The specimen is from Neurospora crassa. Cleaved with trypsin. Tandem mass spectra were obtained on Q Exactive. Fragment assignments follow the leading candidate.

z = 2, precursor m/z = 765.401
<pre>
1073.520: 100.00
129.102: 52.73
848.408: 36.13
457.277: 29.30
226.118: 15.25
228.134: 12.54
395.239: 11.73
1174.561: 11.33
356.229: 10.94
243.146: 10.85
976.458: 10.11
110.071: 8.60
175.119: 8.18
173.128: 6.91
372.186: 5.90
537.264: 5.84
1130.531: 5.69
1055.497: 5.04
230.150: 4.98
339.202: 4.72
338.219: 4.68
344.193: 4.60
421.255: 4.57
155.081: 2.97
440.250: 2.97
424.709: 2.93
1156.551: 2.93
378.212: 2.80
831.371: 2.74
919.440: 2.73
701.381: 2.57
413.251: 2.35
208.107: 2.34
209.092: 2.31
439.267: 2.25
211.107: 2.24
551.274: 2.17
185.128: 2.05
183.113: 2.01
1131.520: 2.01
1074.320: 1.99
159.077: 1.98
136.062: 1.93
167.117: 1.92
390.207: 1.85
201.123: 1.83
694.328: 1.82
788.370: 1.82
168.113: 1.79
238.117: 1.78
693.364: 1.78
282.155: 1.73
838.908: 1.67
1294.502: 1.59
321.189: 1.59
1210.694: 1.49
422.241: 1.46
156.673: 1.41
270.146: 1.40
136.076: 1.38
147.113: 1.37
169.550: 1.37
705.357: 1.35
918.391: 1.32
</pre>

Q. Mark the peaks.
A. y1+ 175.119, y5+ 551.274, y6+ 694.328, y8+ 848.408, y8++ 424.709, y9+ 919.440, y10+ 976.458, y11+ 1073.520, y11++ 537.264, y12+ 1174.561, b2+ 228.134, b3+ 356.229, b4+ 457.277, y8-NH3+ 831.371, y11-H2O+ 1055.497, y12-H2O+ 1156.551, b2-NH3+ 211.107, b3-H2O+ 338.219, b3-NH3+ 339.202, b4-H2O+ 439.267, b4-NH3+ 440.250, internal-PG 155.081, internal-PGA 226.118, internal-KT 230.150, internal-NK 243.146, internal-NKT 344.193

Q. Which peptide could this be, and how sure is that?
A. INKTPGAPGE(me)STTSR
Est. probability: 90%

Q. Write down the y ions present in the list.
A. y1, y5, y6, y8, y9, y10, y11 and y12.

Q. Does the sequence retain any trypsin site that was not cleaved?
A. Yes, 1: after K3.

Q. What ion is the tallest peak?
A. The signal at m/z 1073.520 corresponds to y11+, namely the last 11 residues (PGAPGESTTSR), charge 1+.

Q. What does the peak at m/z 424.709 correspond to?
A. That's y8++ at m/z 424.709, in other words the last 8 residues (PGESTTSR), charge 2+.